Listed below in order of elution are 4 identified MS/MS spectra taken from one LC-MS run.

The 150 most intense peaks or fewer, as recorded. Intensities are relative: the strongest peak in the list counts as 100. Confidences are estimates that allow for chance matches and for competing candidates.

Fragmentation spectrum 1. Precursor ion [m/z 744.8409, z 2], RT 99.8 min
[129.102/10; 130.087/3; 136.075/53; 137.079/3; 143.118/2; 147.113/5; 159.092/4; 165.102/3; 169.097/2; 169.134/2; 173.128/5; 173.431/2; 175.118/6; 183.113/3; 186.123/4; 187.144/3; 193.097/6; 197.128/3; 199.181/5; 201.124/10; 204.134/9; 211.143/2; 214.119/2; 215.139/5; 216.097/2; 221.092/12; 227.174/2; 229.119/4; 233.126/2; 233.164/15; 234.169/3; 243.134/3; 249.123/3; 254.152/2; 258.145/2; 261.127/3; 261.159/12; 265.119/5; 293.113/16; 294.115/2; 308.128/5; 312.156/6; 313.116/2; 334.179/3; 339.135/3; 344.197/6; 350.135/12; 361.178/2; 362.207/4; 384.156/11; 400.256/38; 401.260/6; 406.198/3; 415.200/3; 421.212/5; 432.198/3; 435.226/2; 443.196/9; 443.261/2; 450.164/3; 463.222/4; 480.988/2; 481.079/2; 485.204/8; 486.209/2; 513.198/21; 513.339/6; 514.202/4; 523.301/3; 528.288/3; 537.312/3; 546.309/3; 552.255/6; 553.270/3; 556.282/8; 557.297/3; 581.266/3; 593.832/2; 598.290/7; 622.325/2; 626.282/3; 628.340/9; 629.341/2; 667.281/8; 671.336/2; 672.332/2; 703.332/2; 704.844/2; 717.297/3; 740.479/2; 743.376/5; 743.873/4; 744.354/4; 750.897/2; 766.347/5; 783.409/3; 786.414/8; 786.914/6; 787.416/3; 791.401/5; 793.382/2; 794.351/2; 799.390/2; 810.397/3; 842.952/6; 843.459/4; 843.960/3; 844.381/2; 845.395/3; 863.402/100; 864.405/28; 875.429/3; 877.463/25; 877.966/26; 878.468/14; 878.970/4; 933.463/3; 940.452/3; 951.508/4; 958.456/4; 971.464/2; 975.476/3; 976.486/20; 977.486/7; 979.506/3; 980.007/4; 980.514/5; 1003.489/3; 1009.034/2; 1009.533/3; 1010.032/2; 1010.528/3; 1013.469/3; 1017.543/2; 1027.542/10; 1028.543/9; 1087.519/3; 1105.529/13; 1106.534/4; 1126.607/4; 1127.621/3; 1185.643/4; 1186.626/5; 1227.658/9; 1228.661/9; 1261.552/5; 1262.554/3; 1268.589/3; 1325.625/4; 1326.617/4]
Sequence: YGYEIPVDMLC[+58.0055]K [0.90]
Protein: Proteasome subunit alpha type-6 (Psma6, Q9QUM9) | Protein positions: 105-116
Assignments: 129.10 [y1-H2O], 130.09 [y1-NH3], 136.08 [imm(Y)], 137.08 [imm(Y) iso1], 147.11 [y1], 169.13 [int PV-CO], 193.10 [a2], 197.13 [int PV], 211.14 [int IP], 215.14 [int EI-CO], 221.09 [b2], 243.13 [int EI], 265.12 [int YE-CO], 293.11 [int YE], 294.12 [int YE iso1], 308.13 [y2], 312.16 [int PVD], 350.14 [int GYE], 384.16 [b3], 406.20 [int YEI], 421.21 [y3], 443.20 [int PVDM], 463.22 [int GYEI], 485.20 [a4], 486.21 [a4 iso1], 513.20 [b4], 514.20 [b4 iso1], 552.26 [y4], 553.27 [y9(2+)], 556.28 [int PVDML], 598.29 [a5], 626.28 [b5], 667.28 [y5], 717.30 [int PVDMLC[+58.0055]], 766.35 [y6], 845.40 [y7-H2O], 863.40 [y7], 864.41 [y7 iso1], 976.49 [y8], 977.49 [y8 iso1], 1087.52 [y9-H2O], 1105.53 [y9], 1106.53 [y9 iso1], 1268.59 [y10], 1325.63 [y11], 1326.62 [y11 iso1]

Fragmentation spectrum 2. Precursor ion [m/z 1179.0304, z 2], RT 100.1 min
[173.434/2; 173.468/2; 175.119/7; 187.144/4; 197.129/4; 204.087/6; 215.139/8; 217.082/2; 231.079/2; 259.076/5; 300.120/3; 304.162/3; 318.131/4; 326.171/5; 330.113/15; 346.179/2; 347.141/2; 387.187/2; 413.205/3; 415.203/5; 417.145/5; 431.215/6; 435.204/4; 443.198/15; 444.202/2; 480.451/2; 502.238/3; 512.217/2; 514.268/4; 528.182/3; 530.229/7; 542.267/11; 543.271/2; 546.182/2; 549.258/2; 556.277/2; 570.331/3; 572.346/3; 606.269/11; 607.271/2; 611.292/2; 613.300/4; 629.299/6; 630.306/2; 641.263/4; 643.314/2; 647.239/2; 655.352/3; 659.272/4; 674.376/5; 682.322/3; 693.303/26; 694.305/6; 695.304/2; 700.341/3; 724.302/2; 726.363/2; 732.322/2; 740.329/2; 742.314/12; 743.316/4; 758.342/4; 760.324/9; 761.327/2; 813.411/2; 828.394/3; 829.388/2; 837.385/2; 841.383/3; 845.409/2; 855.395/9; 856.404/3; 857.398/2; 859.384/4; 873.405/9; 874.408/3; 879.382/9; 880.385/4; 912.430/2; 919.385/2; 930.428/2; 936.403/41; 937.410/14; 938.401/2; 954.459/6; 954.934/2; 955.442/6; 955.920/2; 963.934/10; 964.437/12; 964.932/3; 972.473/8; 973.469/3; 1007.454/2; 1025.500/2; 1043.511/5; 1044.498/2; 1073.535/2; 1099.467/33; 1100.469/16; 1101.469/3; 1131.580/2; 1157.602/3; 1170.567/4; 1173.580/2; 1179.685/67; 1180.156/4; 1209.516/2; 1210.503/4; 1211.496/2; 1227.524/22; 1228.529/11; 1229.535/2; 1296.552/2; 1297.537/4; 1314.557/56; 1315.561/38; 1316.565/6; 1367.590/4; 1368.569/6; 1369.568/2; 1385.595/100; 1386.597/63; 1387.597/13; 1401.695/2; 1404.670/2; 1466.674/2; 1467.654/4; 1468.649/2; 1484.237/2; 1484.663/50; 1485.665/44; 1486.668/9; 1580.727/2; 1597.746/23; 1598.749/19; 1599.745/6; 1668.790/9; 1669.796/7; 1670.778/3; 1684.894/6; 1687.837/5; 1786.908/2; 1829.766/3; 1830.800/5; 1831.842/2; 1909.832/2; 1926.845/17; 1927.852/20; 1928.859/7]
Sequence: LTESPC[+58.0055]ALVASQYGWSGNMER [0.90]
Protein: Endoplasmin (Hsp90b1, P08113) | Protein positions: 640-660
Assignments: 175.12 [y1], 187.14 [a2], 197.13 [b2-H2O], 215.14 [b2], 217.08 [int ES], 231.08 [int PC[+58.0055]-CO], 259.08 [int PC[+58.0055]], 300.12 [int TES-H2O], 304.16 [y2], 318.13 [int TES], 326.17 [b3-H2O], 330.11 [int PC[+58.0055]A], 413.21 [b4-H2O], 417.15 [int SPC[+58.0055]A], 431.22 [b4], 435.20 [y3], 443.20 [int PC[+58.0055]AL], 444.20 [int PC[+58.0055]AL iso1], 542.27 [int PC[+58.0055]ALV], 543.27 [int PC[+58.0055]ALV iso1], 606.27 [y5], 607.27 [y5 iso1], 613.30 [int PC[+58.0055]ALVA], 693.30 [y6], 694.31 [y6 iso1], 695.30 [y6 iso2], 732.32 [a7], 742.31 [b7-H2O], 743.32 [b7-H2O iso1], 760.32 [b7], 761.33 [b7 iso1], 845.41 [a8], 855.40 [b8-H2O], 856.40 [b8-H2O iso1], 857.40 [b8-H2O iso2], 873.41 [b8], 874.41 [b8 iso1], 879.38 [y7], 880.39 [y7 iso1], 919.39 [y8-NH3], 936.40 [y8], 937.41 [y8 iso1], 938.40 [y8 iso2], 954.46 [b9-H2O], 954.93 [y17-H2O(2+)], 963.93 [y17(2+)], 964.44 [y17(2+) iso1], 964.93 [y17(2+) iso2], 972.47 [b9], 973.47 [b9 iso1], 1007.45 [y18(2+)], 1025.50 [b10-H2O], 1043.51 [b10], 1044.50 [b10 iso1], 1099.47 [y9], 1100.47 [y9 iso1], 1101.47 [y9 iso2], 1209.52 [y10-H2O], 1210.50 [y10-NH3], 1211.50 [y10-NH3 iso1], 1227.52 [y10], 1228.53 [y10 iso1], 1229.54 [y10 iso2], 1296.55 [y11-H2O], 1297.54 [y11-NH3], 1314.56 [y11], 1315.56 [y11 iso1], 1316.57 [y11 iso2], 1367.59 [y12-H2O], 1368.57 [y12-NH3], 1369.57 [y12-NH3 iso1], 1385.60 [y12], 1386.60 [y12 iso1], 1387.60 [y12 iso2], 1484.66 [y13], 1485.67 [y13 iso1], 1486.67 [y13 iso2], 1580.73 [y14-NH3], 1597.75 [y14], 1598.75 [y14 iso1], 1599.75 [y14 iso2], 1668.79 [y15], 1669.80 [y15 iso1], 1670.78 [y15 iso2], 1909.83 [y17-NH3], 1926.85 [y17], 1927.85 [y17 iso1], 1928.86 [y17 iso2]
Probably co-isolated: TPFLLVGTQIDLRDDPSTIEK (2+, m/z 1179.63): 346.18 [b3], 572.35 [b5], 674.38 [y6], 1684.89 [b15], 1687.84 [y15], 1786.91 [y16]

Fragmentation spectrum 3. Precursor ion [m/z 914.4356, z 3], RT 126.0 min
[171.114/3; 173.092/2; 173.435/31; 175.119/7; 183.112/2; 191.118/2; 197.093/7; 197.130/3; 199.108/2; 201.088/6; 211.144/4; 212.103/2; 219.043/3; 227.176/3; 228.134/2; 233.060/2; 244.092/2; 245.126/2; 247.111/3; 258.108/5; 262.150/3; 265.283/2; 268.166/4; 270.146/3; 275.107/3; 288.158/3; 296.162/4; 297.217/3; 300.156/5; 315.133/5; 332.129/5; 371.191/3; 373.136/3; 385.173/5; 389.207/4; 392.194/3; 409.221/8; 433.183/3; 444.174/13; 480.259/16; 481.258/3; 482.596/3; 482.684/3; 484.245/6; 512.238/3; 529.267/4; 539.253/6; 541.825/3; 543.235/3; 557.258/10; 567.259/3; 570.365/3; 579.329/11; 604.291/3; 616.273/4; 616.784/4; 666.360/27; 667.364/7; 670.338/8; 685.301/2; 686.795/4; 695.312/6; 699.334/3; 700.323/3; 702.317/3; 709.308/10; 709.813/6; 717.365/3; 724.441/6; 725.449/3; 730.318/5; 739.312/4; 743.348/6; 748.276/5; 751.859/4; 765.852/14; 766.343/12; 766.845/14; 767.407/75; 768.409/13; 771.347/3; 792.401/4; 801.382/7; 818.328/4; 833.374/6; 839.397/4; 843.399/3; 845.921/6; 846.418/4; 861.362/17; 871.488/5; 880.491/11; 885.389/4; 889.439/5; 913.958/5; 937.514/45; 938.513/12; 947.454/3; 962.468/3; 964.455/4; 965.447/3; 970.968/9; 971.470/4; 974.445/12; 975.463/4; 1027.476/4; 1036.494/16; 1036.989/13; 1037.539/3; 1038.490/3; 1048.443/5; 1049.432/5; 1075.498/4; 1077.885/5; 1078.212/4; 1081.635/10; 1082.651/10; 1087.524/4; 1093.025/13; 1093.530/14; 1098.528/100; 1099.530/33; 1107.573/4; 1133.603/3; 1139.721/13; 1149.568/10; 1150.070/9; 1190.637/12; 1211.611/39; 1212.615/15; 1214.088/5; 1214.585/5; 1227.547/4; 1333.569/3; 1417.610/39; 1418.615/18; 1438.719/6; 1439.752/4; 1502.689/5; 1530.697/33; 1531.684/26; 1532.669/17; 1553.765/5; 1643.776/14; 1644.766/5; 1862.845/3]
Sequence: ADQELLMYSHDNIIC[+58.0055]GITSVAFSR [0.90]
Protein: Guanine nucleotide-binding protein G(I)/G(S)/G(T) subunit beta-2 (Gnb2, P62880) | Protein positions: 257-280
Assignments: 171.11 [int GI], 175.12 [y1], 219.04 [int C[+58.0055]G], 227.18 [int LL], 228.13 [int NI], 244.09 [int DQ], 245.13 [y2-NH3], 247.11 [int IC[+58.0055]-CO], 258.11 [int QE], 262.15 [y2], 270.15 [int TSV-H2O], 275.11 [int IC[+58.0055]], 288.16 [int TSV], 315.13 [b3], 332.13 [int IC[+58.0055]G], 371.19 [int QEL], 373.14 [int DQE], 392.19 [y3-NH3], 409.22 [y3], 433.18 [int C[+58.0055]GIT], 444.17 [b4], 480.26 [y4], 481.26 [y4 iso1], 529.27 [a5], 539.25 [b5-H2O], 557.26 [b5], 579.33 [y5], 666.36 [y6], 667.36 [y6 iso1], 670.34 [b6], 709.31 [b12(2+)], 709.81 [b12(2+) iso1], 765.85 [b13(2+)], 766.34 [b13(2+) iso1], 766.85 [b13(2+) iso2], 767.41 [y7], 768.41 [y7 iso1], 801.38 [b7], 845.92 [y15(2+)], 846.42 [y15(2+) iso1], 880.49 [y8], 889.44 [y16(2+)], 937.51 [y9], 938.51 [y9 iso1], 964.46 [b8], 965.45 [b8 iso1], 970.97 [y17(2+)], 971.47 [y17(2+) iso1], 1027.48 [y18-H2O(2+)], 1036.49 [y18(2+)], 1036.99 [y18(2+) iso1], 1093.03 [y19(2+)], 1093.53 [y19(2+) iso1], 1098.53 [y10], 1099.53 [y10 iso1], 1149.57 [y20(2+)], 1150.07 [y20(2+) iso1], 1211.61 [y11], 1212.62 [y11 iso1], 1214.09 [y21(2+)], 1214.59 [y21(2+) iso1], 1417.61 [b12], 1418.62 [b12 iso1], 1502.69 [a13], 1530.70 [b13], 1531.68 [b13 iso1], 1532.67 [b13 iso2], 1553.77 [y14], 1643.78 [b14], 1644.77 [b14 iso1]

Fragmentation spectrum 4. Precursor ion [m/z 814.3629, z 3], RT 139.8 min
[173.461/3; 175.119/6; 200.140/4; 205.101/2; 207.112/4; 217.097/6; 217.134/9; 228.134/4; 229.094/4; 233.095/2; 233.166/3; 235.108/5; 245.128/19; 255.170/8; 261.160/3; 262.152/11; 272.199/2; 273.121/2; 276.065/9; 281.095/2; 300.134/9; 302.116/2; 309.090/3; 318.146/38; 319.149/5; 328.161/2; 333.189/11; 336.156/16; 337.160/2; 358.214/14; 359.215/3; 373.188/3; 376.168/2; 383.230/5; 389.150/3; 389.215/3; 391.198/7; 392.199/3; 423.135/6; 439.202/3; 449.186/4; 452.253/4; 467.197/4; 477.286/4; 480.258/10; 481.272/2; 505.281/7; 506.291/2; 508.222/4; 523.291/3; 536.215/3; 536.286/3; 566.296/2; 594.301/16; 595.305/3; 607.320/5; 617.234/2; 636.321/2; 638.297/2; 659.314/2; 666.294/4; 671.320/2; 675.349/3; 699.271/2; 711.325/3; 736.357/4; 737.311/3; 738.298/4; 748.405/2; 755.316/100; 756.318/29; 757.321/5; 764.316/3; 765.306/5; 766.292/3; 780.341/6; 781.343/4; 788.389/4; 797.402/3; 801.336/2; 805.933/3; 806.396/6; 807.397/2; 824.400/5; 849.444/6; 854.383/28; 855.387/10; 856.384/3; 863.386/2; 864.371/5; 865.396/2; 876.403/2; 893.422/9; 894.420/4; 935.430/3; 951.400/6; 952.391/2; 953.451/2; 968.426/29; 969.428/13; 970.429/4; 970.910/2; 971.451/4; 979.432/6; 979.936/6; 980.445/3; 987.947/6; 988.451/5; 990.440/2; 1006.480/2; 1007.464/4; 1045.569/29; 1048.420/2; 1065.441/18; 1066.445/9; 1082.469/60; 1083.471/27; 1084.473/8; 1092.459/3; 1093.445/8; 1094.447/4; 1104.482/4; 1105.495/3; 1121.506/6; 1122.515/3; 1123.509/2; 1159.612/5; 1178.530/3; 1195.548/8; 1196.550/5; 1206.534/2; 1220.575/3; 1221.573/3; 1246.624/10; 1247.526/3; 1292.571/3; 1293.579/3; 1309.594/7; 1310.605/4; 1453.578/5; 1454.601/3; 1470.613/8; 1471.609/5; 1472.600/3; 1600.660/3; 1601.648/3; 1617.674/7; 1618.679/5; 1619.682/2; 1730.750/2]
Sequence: FSTMPFLFC[+58.0055]NINNVC[+58.0055]NFASR [0.90]
Protein: Collagen alpha-1(IV) chain (Col4a1, P02463) | Protein positions: 1497-1516
Assignments: 175.12 [y1], 200.14 [int NI-CO], 205.10 [int TM-CO], 207.11 [a2], 217.10 [b2-H2O], 217.13 [int PF-CO], 228.13 [int NI], 229.09 [int NN], 233.10 [int TM], 233.17 [int FL-CO], 235.11 [b2], 245.13 [int PF], 261.16 [int FL], 262.15 [y2], 276.07 [int C[+58.0055]N], 281.10 [int FC[+58.0055]-CO], 309.09 [int FC[+58.0055]], 318.15 [b3-H2O], 319.15 [b3-H2O iso1], 328.16 [int NNV], 333.19 [y3], 336.16 [b3], 337.16 [b3 iso1], 358.21 [int PFL], 359.22 [int PFL iso1], 376.17 [int MPF], 389.15 [int C[+58.0055]NI], 423.14 [int FC[+58.0055]N], 439.20 [a4], 449.19 [b4-H2O], 467.20 [b4], 480.26 [y4], 505.28 [int PFLF], 506.29 [int PFLF iso1], 536.22 [int LFC[+58.0055]N], 594.30 [y5], 595.31 [y5 iso1], 666.29 [int PFLFC[+58.0055]], 711.33 [b6], 737.31 [y6-H2O], 755.32 [y6], 756.32 [y6 iso1], 757.32 [y6 iso2], 780.34 [int PFLFC[+58.0055]N], 781.34 [int PFLFC[+58.0055]N iso1], 806.40 [b7-H2O], 807.40 [b7-H2O iso1], 824.40 [b7], 854.38 [y7], 855.39 [y7 iso1], 856.38 [y7 iso2], 951.40 [y8-NH3], 952.39 [y8-NH3 iso1], 968.43 [y8], 969.43 [y8 iso1], 970.43 [y8 iso2], 979.43 [y16-NH3(2+)], 979.94 [y16-NH3(2+) iso1], 980.45 [y16-NH3(2+) iso2], 987.95 [y16(2+)], 988.45 [y16(2+) iso1], 1065.44 [y9-NH3], 1066.45 [y9-NH3 iso1], 1082.47 [y9], 1083.47 [y9 iso1], 1084.47 [y9 iso2], 1178.53 [y10-NH3], 1195.55 [y10], 1196.55 [y10 iso1], 1292.57 [y11-NH3], 1293.58 [y11-NH3 iso1], 1309.59 [y11], 1310.61 [y11 iso1], 1453.58 [y12-NH3], 1454.60 [y12-NH3 iso1], 1470.61 [y12], 1471.61 [y12 iso1], 1472.60 [y12 iso2], 1600.66 [y13-NH3], 1601.65 [y13-NH3 iso1], 1617.67 [y13], 1618.68 [y13 iso1], 1619.68 [y13 iso2], 1730.75 [y14]

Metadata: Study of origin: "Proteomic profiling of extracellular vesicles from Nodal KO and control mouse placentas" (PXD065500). Material from Mus musculus was analysed. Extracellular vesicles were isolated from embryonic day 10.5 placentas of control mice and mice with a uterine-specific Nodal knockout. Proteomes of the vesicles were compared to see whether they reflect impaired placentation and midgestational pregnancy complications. Sample conditions: material: placental extracellular vesicles; time: embryonic day 10.5; extract: size exclusion chromatography EVs, gel band. Enzymatic digestion was performed using trypsin. Source instrument: Orbitrap Fusion.